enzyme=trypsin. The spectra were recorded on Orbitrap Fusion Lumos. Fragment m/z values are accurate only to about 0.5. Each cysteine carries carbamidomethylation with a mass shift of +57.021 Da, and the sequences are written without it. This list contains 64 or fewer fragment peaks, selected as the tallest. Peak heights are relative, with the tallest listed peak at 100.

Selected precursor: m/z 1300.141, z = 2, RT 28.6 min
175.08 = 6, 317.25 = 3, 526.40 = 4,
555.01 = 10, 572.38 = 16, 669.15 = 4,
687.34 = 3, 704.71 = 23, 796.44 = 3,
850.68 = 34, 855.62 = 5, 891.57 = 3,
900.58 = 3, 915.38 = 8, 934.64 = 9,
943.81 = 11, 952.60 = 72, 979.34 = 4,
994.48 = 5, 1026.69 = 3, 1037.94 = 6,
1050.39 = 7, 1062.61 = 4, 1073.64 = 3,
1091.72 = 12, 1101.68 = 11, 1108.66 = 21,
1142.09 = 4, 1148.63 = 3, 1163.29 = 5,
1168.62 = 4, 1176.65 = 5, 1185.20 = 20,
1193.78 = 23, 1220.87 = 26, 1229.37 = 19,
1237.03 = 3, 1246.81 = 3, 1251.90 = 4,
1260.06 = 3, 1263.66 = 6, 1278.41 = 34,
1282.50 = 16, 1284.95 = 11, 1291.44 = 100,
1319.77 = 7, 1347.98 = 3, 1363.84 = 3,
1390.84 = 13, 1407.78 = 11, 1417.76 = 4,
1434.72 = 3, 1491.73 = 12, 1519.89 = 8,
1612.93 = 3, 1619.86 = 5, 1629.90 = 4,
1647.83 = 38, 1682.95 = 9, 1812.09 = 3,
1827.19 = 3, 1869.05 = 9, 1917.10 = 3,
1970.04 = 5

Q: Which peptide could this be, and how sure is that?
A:
  AAAPSGASTGEYEAVERPPGEAIAAAR (0.99)

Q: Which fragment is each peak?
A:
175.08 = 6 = y1+, 317.25 = 3 = y3+, 526.40 = 4 = b7+,
555.01 = 10 = ?, 572.38 = 16 = y6+, 669.15 = 4 = y13++,
687.34 = 3 = ?, 704.71 = 23 = y14++, 796.44 = 3 = ?,
850.68 = 34 = y16++, 855.62 = 5 = y9+, 891.57 = 3 = ?,
900.58 = 3 = b11+, 915.38 = 8 = ?, 934.64 = 9 = y10-H2O+ or y18-H2O++,
943.81 = 11 = y18++, 952.60 = 72 = y10+, 979.34 = 4 = ?,
994.48 = 5 = ?, 1026.69 = 3 = ?, 1037.94 = 6 = ?,
1050.39 = 7 = ?, 1062.61 = 4 = ?, 1073.64 = 3 = ?,
1091.72 = 12 = y11-NH3+, 1101.68 = 11 = y22++, 1108.66 = 21 = y11+,
1142.09 = 4 = b24++, 1148.63 = 3 = ?, 1163.29 = 5 = ?,
1168.62 = 4 = ?, 1176.65 = 5 = ?, 1185.20 = 20 = ?,
1193.78 = 23 = y24++, 1220.87 = 26 = ?, 1229.37 = 19 = y25++,
1237.03 = 3 = ?, 1246.81 = 3 = ?, 1251.90 = 4 = ?,
1260.06 = 3 = ?, 1263.66 = 6 = b14+, 1278.41 = 34 = ?,
1282.50 = 16 = ?, 1284.95 = 11 = ?, 1291.44 = 100 = precursor-H2O++,
1319.77 = 7 = y13-NH3+, 1347.98 = 3 = ?, 1363.84 = 3 = ?,
1390.84 = 13 = y14-NH3+, 1407.78 = 11 = y14+, 1417.76 = 4 = ?,
1434.72 = 3 = ?, 1491.73 = 12 = b16+, 1519.89 = 8 = y15-NH3+,
1612.93 = 3 = ?, 1619.86 = 5 = a17+, 1629.90 = 4 = b17-H2O+,
1647.83 = 38 = b17+, 1682.95 = 9 = y16-NH3+, 1812.09 = 3 = ?,
1827.19 = 3 = ?, 1869.05 = 9 = y18-NH3+, 1917.10 = 3 = ?,
1970.04 = 5 = y19-NH3+